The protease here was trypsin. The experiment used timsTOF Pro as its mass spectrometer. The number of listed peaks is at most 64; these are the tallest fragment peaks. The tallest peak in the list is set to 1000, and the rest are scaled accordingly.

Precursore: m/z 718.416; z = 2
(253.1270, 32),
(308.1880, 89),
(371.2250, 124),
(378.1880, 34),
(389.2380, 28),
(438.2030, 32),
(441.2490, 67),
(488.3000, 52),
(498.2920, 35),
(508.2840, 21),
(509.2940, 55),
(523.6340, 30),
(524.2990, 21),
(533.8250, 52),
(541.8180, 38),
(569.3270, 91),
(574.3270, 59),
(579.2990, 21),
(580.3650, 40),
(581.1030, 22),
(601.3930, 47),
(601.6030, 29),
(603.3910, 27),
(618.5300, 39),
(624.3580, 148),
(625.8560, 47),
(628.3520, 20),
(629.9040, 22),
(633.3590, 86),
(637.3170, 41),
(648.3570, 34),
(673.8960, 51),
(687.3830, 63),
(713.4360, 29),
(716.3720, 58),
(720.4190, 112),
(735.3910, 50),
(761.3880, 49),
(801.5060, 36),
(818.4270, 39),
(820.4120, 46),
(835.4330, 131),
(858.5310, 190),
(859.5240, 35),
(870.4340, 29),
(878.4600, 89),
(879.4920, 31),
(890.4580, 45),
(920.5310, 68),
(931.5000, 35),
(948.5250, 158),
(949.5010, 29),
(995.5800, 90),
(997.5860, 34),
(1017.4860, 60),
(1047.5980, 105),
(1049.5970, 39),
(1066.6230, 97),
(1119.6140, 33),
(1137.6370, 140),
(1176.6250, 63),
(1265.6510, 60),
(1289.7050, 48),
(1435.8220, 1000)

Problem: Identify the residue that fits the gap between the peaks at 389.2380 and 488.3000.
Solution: Observed difference: 99.0620. Matching residue: valine (V). Residue mass: 99.0684.

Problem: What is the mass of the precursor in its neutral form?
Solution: 1434.817 Da; that is (m/z − 1.00728) times 2.

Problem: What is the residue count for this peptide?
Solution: 13 residues in total.

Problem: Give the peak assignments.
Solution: 389.2380 (y3 +ELK), 488.3000 (y4 +V), 601.3930 (y5 +I), 801.5060 (y7 +VT), 858.5310 (y8 +G), 995.5800 (y9 +H), 498.2920 (y9(2+)), 1066.6230 (y10 +A), 533.8250 (y10(2+)), 569.3270 (y11(2+) +A), 633.3590 (y12(2+) +Q), 441.2490 (b4), 835.4330 (b8), 948.5250 (b9 +I), 1047.5980 (b10 +V), 524.2990 (b10(2+)), 1176.6250 (b11 +E), 1289.7050 (b12 +L), 371.2250 (y3-H2O), 1049.5970 (y10-NH3), 624.3580 (y12-H2O(2+)), 716.3720 (b7-H2O), 818.4270 (b8-NH3), 931.5000 (b9-NH3), 920.5310 (a9), 1435.8220 (prec)

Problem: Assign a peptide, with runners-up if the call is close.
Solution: (+57.02)-LQAAHGVTIVELK (probable)